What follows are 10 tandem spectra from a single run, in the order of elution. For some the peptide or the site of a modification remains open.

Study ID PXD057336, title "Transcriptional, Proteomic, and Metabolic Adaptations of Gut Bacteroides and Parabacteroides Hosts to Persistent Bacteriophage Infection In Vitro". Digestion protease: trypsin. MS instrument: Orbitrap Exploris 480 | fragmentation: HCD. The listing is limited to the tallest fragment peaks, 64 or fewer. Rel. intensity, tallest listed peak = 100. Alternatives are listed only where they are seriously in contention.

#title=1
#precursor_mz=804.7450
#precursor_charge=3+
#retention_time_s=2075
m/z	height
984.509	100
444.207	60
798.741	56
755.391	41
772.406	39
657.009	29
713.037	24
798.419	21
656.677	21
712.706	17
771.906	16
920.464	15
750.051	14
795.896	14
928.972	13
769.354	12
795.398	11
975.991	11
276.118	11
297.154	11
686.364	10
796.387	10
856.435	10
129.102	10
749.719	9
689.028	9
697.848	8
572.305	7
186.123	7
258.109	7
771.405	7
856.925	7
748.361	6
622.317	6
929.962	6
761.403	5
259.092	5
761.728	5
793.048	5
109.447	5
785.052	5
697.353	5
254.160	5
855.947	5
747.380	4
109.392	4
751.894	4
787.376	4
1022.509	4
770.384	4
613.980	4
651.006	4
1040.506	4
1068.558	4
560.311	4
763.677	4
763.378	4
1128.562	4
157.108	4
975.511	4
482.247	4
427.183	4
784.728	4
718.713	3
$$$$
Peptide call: RPNNPPRPQGEKPAGNEKPAQE picked at isotope +1, probability 90%
Elemental formula: C101H163N35O34
Annotation: 984.509 [b18++], 444.207 [y4], 798.741 [precursor-NH3+++], 920.464 [b17++], 975.991 [b18-NH3++], 276.118 [y2], 297.154 [internal PAQ], 686.364 [b12++], 572.305 [y5], 258.109 [y2-H2O], 622.317 [b11++], 761.403 [b14-H2O++], 259.092 [y2-NH3], 254.160 [b2], 855.947 [b16++], 1022.509 [y19++], 1040.506 [y10], 1068.558 [b20++], 975.511 [b18-H2O++], 482.247 [b4], 427.183 [y4-NH3]

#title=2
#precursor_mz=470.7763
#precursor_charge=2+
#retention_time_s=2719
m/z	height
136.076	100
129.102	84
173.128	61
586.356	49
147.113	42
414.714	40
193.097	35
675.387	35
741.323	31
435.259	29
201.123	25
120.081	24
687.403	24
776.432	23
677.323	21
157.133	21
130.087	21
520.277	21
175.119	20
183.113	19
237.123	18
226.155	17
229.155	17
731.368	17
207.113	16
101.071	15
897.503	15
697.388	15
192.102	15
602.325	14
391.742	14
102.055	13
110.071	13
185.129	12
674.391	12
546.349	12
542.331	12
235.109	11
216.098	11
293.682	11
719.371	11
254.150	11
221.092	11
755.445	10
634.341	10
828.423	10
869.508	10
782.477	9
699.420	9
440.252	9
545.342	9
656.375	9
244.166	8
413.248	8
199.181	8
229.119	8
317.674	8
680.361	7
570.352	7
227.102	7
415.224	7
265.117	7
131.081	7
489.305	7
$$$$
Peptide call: AS[-18.0106]ITPATGIK, probability 75%; or ASIT[-18.0106]PATGIK, probability 5%
The peaks do not settle the modification site.
Annotation for the leading candidate: 129.102 [y1-H2O], 586.356 [y6], 147.113 [y1], 435.259 [y9++], 687.403 [y7], 776.432 [b9-H2O], 130.087 [y1-NH3], 226.155 [a3], 391.742 [y8-H2O++], 293.682 [y6++], 254.150 [b3], 869.508 [y9], 782.477 [y8-H2O], 440.252 [internal PATGI], 489.305 [y5]

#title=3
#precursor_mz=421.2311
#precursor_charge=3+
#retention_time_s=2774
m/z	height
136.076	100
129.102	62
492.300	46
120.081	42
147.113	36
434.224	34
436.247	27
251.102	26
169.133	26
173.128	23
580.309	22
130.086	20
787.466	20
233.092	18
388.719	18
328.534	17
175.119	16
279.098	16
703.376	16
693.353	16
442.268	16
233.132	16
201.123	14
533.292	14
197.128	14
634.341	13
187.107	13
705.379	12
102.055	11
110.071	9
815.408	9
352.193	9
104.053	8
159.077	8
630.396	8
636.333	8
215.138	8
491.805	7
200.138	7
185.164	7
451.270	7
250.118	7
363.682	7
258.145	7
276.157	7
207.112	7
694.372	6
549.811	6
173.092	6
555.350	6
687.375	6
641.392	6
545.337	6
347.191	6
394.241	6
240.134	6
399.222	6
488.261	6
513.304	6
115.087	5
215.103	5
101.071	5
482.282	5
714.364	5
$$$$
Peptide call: YDPVNKVN[+0.9840]AIK, probability 80%; or YDPVN[+0.9840]KVNAIK, probability 10%
The peaks do not settle the modification site.
Species: Bacteroides intestinalis
Annotation for the leading candidate: 136.076 [Imm-Y], 129.102 [y1-H2O], 492.300 [y9++], 147.113 [y1], 251.102 [a2], 130.086 [y1-NH3], 787.466 [y7], 328.534 [y9+++], 279.098 [b2], 549.811 [y10++], 545.337 [y5], 394.241 [y7++], 399.222 [internal VN[+0.9840]AI]

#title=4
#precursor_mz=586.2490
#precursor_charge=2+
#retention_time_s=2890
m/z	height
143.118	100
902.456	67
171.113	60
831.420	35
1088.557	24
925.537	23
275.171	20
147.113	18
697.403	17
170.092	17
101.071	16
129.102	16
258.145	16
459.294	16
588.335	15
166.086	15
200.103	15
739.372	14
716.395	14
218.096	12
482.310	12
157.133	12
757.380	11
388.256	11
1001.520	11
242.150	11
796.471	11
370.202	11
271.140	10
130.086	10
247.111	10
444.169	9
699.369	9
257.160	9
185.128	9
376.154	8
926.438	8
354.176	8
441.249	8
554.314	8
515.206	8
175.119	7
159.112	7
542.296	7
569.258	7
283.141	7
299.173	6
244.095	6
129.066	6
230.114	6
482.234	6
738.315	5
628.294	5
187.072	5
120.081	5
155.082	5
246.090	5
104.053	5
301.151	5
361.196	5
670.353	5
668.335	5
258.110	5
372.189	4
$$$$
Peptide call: NMGGEEFMQK picked at isotope +1, probability 65%
Annotation: 275.171 [y2], 147.113 [y1], 101.071 [Imm-Q], 129.102 [y1-H2O], 258.145 [y2-NH3], 218.096 [a2], 130.086 [y1-NH3], 257.160 [y2-H2O], 120.081 [Imm-F], 246.090 [b2], 104.053 [Imm-M]

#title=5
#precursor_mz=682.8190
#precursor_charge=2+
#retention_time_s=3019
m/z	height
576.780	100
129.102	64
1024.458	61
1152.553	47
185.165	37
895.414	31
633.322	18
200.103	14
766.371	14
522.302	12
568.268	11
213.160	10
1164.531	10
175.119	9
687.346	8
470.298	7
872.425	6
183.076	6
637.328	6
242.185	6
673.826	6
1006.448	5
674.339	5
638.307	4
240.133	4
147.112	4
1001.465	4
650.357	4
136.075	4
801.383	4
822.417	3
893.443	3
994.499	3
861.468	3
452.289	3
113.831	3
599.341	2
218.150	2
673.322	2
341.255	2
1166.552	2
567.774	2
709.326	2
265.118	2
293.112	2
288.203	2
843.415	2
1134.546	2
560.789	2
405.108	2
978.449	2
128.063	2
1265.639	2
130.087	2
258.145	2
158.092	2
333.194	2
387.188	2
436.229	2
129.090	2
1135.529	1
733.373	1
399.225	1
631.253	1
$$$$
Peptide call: AQYEANPEQWK picked at isotope +1, probability 90%
Elemental formula: C61H86N16O20
Annotation: 129.102 [y1-H2O], 200.103 [b2], 1164.531 [y9], 687.346 [y5], 872.425 [y7], 183.076 [b2-NH3], 147.112 [y1], 1001.465 [y8], 136.075 [Imm-Y], 801.383 [y6], 130.087 [y1-NH3], 333.194 [y2]

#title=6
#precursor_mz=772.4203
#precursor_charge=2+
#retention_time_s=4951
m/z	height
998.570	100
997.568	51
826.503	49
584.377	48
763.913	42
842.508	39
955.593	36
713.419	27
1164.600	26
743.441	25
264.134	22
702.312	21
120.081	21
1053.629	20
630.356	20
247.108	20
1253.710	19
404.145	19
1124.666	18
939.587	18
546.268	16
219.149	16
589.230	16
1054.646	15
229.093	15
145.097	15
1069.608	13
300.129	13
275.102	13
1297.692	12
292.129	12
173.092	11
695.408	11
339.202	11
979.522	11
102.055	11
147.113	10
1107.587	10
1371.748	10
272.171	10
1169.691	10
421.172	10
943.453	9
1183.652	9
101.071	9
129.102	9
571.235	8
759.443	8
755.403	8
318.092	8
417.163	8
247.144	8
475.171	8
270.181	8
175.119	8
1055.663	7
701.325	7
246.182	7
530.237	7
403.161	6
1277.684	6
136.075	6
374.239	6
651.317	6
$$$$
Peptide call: TAN[+0.9840]SDVIVITSGIPR, probability 98%
Elemental formula: C66H114N18O24; Error: +0.5 ppm; Species: Bacteroides intestinalis
Annotation: 763.913 [precursor-NH3++], 842.508 [y8], 955.593 [y9], 743.441 [y7], 630.356 [y6], 145.097 [a2], 173.092 [b2], 1371.748 [y13], 272.171 [y2], 1169.691 [y11], 571.235 [b6-H2O], 318.092 [internal N[+0.9840]SD], 417.163 [internal N[+0.9840]SDV], 175.119 [y1]

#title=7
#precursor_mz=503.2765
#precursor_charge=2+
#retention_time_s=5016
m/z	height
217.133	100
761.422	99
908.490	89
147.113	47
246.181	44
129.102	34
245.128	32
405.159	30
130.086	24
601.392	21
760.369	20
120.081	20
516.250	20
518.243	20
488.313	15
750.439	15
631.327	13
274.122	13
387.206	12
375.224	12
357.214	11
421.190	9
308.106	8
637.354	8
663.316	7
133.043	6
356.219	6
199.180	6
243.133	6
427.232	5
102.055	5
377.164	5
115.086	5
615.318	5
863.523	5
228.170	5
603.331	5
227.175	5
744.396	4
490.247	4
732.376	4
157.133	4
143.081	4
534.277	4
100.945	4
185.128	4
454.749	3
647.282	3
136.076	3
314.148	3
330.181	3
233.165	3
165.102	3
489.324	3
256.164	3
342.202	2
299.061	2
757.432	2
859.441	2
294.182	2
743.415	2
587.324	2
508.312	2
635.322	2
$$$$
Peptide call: PFC[+57.0215]LLEVK, probability 99%
Elemental formula: C47H76N10O12S; Error: +1.9 ppm
Annotation: 217.133 [a2], 761.422 [y6], 908.490 [y7], 147.113 [y1], 246.181 [y2], 129.102 [y1-H2O], 245.128 [b2], 405.159 [b3], 130.086 [y1-NH3], 601.392 [y5], 760.369 [b6], 120.081 [Imm-F], 516.250 [internal C[+57.0215]LLE], 518.243 [b4], 488.313 [y4], 631.327 [b5], 274.122 [internal C[+57.0215]L], 387.206 [internal C[+57.0215]LL], 375.224 [y3], 357.214 [y3-H2O], 421.190 [internal FC[+57.0215]L], 308.106 [internal FC[+57.0215]], 133.043 [Imm-C(cam)], 356.219 [internal LLE], 199.180 [internal LL-CO], 243.133 [internal LE], 102.055 [Imm-E], 377.164 [a3], 228.170 [y2-H2O], 603.331 [a5], 227.175 [internal LL], 744.396 [y6-NH3], 490.247 [a4], 732.376 [a6], 534.277 [internal FC[+57.0215]LL], 454.749 [y7++], 342.202 [internal LEV], 859.441 [b7], 743.415 [y6-H2O]

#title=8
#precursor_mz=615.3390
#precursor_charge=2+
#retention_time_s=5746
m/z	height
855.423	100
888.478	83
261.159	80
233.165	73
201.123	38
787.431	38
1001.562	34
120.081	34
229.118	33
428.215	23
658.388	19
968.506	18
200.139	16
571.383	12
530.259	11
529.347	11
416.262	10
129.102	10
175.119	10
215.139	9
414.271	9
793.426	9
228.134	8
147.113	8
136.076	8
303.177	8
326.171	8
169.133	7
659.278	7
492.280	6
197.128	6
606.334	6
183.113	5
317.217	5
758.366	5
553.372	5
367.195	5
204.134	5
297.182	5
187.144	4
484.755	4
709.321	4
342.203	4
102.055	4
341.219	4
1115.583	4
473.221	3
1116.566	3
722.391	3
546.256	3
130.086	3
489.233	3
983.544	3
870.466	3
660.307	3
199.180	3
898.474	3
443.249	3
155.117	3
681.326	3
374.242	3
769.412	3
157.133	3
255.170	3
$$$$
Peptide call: N[+0.9840]LLTEEILQR, probability 95%
Elemental formula: C53H92N14O19; Error: -2.3 ppm; Species: Bacteroides intestinalis
Annotation: 888.478 [y7], 201.123 [a2], 787.431 [y6], 1001.562 [y8], 229.118 [b2], 658.388 [y5], 529.347 [y4], 416.262 [y3], 175.119 [y1], 303.177 [y2], 492.280 [y8-H2O++], 606.334 [precursor-H2O++], 342.203 [b3], 102.055 [Imm-E], 473.221 [internal LTEE], 983.544 [y8-H2O], 870.466 [y7-H2O], 443.249 [b4], 769.412 [y6-H2O]

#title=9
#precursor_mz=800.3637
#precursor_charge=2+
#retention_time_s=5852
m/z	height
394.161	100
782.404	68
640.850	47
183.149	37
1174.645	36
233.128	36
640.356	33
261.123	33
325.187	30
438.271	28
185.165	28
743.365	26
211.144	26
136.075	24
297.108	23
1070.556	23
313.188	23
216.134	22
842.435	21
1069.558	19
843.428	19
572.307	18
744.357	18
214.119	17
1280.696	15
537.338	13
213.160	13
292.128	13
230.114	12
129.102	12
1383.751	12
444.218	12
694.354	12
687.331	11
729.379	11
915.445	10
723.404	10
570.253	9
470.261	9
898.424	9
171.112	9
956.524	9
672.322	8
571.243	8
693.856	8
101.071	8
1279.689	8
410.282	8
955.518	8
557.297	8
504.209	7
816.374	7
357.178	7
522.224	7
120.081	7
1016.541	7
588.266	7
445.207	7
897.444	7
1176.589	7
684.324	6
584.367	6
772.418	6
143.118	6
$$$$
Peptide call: SDANSLIDVYQPYD, probability 90%
Elemental formula: C70H102N16O27; Error: +1.8 ppm
Annotation: 394.161 [y3], 136.075 [Imm-Y], 297.108 [y2], 915.445 [b9], 570.253 [b6-H2O], 898.424 [b9-NH3], 571.243 [b6-NH3], 101.071 [Imm-Q], 504.209 [y4-H2O], 816.374 [b8], 522.224 [y4], 588.266 [b6], 897.444 [b9-H2O], 684.324 [b7-NH3]

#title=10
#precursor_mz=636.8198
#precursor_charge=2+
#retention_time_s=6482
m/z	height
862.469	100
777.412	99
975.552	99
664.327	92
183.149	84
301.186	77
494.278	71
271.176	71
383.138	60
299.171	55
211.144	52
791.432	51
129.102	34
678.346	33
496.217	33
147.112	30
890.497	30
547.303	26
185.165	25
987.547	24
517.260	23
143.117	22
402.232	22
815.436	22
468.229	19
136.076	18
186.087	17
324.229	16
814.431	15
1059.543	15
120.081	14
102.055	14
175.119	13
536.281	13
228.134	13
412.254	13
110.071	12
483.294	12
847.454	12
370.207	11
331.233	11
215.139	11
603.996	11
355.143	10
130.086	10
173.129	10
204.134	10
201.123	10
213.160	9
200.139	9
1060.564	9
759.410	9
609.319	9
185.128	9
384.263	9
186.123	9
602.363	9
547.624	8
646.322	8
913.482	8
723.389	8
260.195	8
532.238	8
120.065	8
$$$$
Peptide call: C[+39.9949]AAPLLFDTPGK, probability 70%
Annotation: 777.412 [y7], 664.327 [y6], 301.186 [y3], 494.278 [y9++], 383.138 [b4], 129.102 [y1-H2O], 496.217 [b5], 147.112 [y1], 890.497 [y8], 987.547 [y9], 517.260 [y5], 402.232 [y4], 468.229 [a5], 324.229 [internal PLL], 120.081 [Imm-F], 355.143 [a4], 130.086 [y1-NH3], 204.134 [y2], 186.123 [y2-H2O], 646.322 [y6-H2O]